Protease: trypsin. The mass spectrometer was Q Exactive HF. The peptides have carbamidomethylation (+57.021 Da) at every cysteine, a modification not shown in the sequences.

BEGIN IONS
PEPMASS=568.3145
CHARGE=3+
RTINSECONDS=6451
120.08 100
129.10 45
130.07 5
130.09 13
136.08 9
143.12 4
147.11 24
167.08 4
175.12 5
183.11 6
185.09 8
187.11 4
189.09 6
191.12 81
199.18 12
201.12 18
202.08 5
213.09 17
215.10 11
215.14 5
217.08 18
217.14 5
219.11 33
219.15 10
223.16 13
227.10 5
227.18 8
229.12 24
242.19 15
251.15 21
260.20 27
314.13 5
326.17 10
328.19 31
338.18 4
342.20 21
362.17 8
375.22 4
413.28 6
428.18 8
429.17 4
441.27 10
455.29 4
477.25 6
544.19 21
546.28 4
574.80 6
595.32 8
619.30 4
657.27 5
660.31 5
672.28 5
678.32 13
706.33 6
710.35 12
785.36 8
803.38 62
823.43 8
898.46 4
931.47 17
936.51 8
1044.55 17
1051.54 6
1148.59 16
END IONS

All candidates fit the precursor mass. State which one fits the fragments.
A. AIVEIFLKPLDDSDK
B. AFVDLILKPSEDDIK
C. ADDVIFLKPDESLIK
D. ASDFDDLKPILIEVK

B. Matched ions (b and y): 1 for A, 9 for B, 2 for C and 2 for D.

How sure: almost certain
Peak assignments: y1+ (147.11), y2+ (260.20), y3+ (375.22), y5+ (619.30), y6+ (706.33), y7+ (803.38), y8+ (931.47), y9+ (1044.55), b2+ (219.11), y1-H2O+ (129.10), y1-NH3+ (130.09), y2-H2O+ (242.19), y7-H2O+ (785.36), a2+ (191.12), int(PS-H2O) (167.08), int(PS) (185.09), int(VD-CO) (187.11), int(SE-CO) (189.09), int(LI-CO) (199.18), int(DL-CO) (201.12), int(VD) (215.10), int(SE) (217.08), int(LI) (227.18), int(DL) (229.12), int(PSE) (314.13), int(VDL) (328.19), int(DLI) (342.20), int(FVD) (362.17), int(VDLI) (441.27), int(DLIL) (455.29), int(PSEDD) (544.19), int(PSEDDI) (657.27), F immonium (120.08)